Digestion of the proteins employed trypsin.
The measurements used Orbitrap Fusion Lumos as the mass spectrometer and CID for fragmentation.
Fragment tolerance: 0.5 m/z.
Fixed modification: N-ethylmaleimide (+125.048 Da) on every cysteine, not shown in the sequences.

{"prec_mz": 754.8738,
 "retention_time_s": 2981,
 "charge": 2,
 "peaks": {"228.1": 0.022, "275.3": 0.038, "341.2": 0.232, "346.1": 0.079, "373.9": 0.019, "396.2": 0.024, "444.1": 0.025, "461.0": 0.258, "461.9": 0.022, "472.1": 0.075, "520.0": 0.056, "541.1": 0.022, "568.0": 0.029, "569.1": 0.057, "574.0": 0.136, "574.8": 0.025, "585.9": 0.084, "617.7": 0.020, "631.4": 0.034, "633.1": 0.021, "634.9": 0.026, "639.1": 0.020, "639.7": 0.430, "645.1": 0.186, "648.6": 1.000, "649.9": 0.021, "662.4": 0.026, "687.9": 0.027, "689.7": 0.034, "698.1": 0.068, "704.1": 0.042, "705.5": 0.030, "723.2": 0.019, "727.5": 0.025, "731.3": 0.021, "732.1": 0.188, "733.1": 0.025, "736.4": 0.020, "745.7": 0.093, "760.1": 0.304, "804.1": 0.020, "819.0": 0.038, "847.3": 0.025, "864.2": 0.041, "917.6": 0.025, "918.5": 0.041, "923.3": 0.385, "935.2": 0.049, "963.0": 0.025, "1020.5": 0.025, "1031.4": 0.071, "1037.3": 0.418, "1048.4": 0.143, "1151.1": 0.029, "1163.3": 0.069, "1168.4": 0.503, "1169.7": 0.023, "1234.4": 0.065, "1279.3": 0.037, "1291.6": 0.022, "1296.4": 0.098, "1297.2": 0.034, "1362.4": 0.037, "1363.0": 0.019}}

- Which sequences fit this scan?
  {"IVQMNYDAIDAGAK": "99%"}

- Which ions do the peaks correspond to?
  {"y4": 346.1, "y5": 461.0, "y6": 574.0, "y7": 645.1, "y8": 760.1, "y9": 923.3, "y10": 1037.3, "y11": 1168.4, "y12": 1296.4, "y12(2+)": 648.6, "y13(2+)": 698.1, "b3": 341.2, "b4": 472.1, "b5": 585.9, "b7": 864.2, "b8": 935.2, "b9": 1048.4, "b10": 1163.3, "b11": 1234.4, "b12": 1291.6, "b13": 1362.4, "y12-NH3": 1279.3, "y12-H2O(2+)": 639.7, "b5-H2O": 568.0, "b5-NH3": 569.1, "b6-H2O": 731.3, "b6-NH3": 732.1, "b7-NH3": 847.3, "b9-NH3": 1031.4, "p-H2O(2+)": 745.7, "y5 M+1": 461.9, "b6-NH3 M+1": 733.1}

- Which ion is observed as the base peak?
  m/z 648.6 is due to y12(2+), that is, the last 12 residues (QMNYDAIDAGAK), charge 2+.